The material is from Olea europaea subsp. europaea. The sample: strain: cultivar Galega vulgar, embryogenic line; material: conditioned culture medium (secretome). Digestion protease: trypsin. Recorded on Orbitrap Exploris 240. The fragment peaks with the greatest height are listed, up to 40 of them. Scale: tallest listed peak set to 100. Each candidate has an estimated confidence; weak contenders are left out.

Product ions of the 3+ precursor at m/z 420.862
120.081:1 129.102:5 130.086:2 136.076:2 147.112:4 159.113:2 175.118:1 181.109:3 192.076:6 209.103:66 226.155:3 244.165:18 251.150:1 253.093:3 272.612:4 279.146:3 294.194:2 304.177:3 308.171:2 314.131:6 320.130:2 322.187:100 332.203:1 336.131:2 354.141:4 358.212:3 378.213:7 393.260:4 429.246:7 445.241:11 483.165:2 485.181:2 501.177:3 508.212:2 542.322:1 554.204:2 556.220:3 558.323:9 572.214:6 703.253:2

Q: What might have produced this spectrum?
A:
#1 TDHM[Oxidation]AMISNPK | 90%
#2 TDHMAM[Oxidation]ISNPK | 5%
The peaks do not settle the modification site.

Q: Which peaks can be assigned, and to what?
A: 129.102 -> y1-H2O, 130.086 -> y1-NH3, 147.112 -> y1, 226.155 -> y2-H2O, 244.165 -> y2, 336.131 -> b3-H2O, 354.141 -> b3, 358.212 -> y3, 445.241 -> y4, 483.165 -> b4-H2O, 501.177 -> b4, 508.212 -> b5-CH4SO, 554.204 -> b5-H2O, 558.323 -> y5, 572.214 -> b5, 703.253 -> b6

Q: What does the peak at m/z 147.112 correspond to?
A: m/z 147.112 is assigned as y1, that is, the last residue (K), charge 1+.